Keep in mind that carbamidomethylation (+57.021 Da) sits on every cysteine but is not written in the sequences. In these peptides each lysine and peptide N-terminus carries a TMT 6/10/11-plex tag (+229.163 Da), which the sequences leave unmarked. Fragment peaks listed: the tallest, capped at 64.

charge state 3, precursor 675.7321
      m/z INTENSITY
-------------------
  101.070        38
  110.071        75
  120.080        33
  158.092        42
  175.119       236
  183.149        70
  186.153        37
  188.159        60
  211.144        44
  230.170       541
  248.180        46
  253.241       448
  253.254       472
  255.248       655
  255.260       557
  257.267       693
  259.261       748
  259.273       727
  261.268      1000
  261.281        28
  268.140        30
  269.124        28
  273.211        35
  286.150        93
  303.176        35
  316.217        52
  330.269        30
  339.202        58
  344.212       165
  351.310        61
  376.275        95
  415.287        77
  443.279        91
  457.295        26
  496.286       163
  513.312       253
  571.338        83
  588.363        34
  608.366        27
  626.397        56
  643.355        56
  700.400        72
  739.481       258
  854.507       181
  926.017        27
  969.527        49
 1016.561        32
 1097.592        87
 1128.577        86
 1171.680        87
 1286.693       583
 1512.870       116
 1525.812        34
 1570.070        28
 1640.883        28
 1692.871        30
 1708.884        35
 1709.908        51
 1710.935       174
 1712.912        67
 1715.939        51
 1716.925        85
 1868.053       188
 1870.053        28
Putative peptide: NVQKQDDILPLQR (99%)
Theoretical neutral mass: 2024.1784 Da
Error: -1.9 ppm
Matched intensity: 27%
Cleavages seen: 11 of 12
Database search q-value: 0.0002
Protein match: carbonic anhydrase (AM593_05363, A0A3L5TTI3)
Residues whose order the peaks leave open: P10-L11
Annotation:
- 101.070: Imm-Q
- 158.092: y1-NH3
- 175.119: y1
- 230.170: tag ion
- 286.150: y2-NH3
- 303.176: y2
- 316.217: a1
- 339.202: int PLQ
- 344.212: b1
- 415.287: a2
- 443.279: b2
- 496.286: y4-NH3
- 513.312: y4
- 571.338: b3
- 626.397: y5
- 700.400: b8 2+
- 739.481: y6
- 854.507: y7
- 969.527: y8
- 1097.592: y9
- 1171.680: b6
- 1512.870: b9

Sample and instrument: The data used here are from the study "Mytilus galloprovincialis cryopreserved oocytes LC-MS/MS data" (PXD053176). The sample comes from Mytilus galloprovincialis. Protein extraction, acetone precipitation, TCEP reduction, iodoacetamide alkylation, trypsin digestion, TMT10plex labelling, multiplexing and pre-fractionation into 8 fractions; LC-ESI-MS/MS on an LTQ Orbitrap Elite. Sample conditions: material: oocytes; multiplexed conditions: seawater control, DMSO 1.5 M, ethylene glycol 1.5 M, each cryoprotectant with flash freezing or monitored slow freezing; fraction: 5. The sample was digested using trypsin. Spectra from LTQ Orbitrap Elite.